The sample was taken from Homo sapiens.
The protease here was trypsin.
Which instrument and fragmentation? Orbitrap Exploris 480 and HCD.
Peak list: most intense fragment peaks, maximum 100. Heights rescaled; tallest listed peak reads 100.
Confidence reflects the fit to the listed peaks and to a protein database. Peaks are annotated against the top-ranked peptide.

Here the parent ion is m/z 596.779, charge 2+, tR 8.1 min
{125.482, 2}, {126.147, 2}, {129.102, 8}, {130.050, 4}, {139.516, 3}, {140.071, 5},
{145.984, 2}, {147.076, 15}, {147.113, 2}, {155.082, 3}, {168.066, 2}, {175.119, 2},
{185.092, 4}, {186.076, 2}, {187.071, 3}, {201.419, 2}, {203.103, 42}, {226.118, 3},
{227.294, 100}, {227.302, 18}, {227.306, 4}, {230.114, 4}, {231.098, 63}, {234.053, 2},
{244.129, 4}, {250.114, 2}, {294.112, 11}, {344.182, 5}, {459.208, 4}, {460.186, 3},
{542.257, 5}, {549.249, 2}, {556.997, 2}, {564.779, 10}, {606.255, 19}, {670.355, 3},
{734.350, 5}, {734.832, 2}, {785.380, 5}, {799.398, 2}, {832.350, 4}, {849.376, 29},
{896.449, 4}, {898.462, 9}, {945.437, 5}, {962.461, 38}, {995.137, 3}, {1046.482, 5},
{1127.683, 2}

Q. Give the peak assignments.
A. b2 at 231.098 | a2 at 203.103 | y8 at 962.461 | y7 at 849.376 | y5 at 606.255 | y1 at 147.076 | y2 at 294.112 | prec-CH4SO++ at 564.779 | y8-CH4SO at 898.462 | b3 at 344.182 | y5-CH4SO at 542.257 | y6 at 734.350 | y7-CH4SO at 785.380 | y8-NH3 at 945.437 | b9 at 1046.482 | int PS at 185.092 | y1-NH3 at 130.050 | int DK at 244.129 | b4 at 459.208 | y2-CH4SO at 230.114 | y7-NH3 at 832.350 | y6-CH4SO at 670.355 | int PSQM[Oxidation] at 460.186

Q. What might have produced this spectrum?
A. TEIDKPSQM[Oxidation]Q (confidence 99%)

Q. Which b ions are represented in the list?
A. b2, b3, b4 and b9.

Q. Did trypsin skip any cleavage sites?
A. No missed cleavages.

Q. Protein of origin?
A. Fibronectin (FN1, P02751), residues 1631 to 1640.

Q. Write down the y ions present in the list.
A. y1, y2, y5, y6, y7 and y8.